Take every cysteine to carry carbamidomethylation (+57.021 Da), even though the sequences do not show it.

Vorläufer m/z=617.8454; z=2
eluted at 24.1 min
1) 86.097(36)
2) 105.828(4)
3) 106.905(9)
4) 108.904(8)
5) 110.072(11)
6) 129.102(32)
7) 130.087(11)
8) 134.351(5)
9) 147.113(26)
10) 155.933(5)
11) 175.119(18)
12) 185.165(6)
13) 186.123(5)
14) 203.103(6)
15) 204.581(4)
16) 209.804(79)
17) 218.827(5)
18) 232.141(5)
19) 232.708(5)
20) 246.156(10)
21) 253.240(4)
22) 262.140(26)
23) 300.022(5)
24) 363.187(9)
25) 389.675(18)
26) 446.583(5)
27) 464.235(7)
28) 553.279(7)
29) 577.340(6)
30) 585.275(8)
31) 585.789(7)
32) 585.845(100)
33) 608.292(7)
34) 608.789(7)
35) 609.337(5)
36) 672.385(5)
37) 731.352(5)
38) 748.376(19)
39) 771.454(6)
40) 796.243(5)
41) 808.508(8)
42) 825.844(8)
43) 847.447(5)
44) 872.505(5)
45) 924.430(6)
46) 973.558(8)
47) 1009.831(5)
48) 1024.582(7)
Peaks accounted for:
precursor-CH4SO++	585.85
imm. L/I	86.10
y1-H2O	129.10
y1	147.11
y2	262.14
y1-NH3	130.09
y3	363.19
b9	973.56
b8-CH4SO	808.51
b10-CH4SO	1024.58
y4	464.24
b7	771.45
precursor-NH3++	609.34
b8	872.51
b6	672.39
Best candidate: RVGM(ox)IVVTTDK (almost certain)
PTMs: oxidation on M4
Chemical formula: C52H95N15O17S
Theoretical neutral mass: 1233.6751 Da
Precursor error: +0.9 ppm
Share of listed intensity explained: 48%
Bonds covered: 5 of 10
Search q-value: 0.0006
From protein: ATP synthase gamma chain (atpG, Q0K5M6)
Protein's organism: Cupriavidus necator

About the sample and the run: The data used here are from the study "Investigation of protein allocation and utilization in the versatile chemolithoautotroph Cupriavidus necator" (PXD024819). The sample was obtained from Cupriavidus necator H16. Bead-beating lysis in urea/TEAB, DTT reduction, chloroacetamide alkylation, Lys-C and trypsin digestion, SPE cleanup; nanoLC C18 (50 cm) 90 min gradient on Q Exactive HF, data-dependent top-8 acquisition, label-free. The sample: strain: H16 (DSM 428); genome: GCA_000009285.2; material: whole cells; setting: chemostat steady state; medium: minimal medium, ammonium limitation (fructose carbon source); dilution rate: 0.20 per hour. Enzyme used for proteolysis: trypsin. MS instrument: Q Exactive HF | fragmentation: HCD.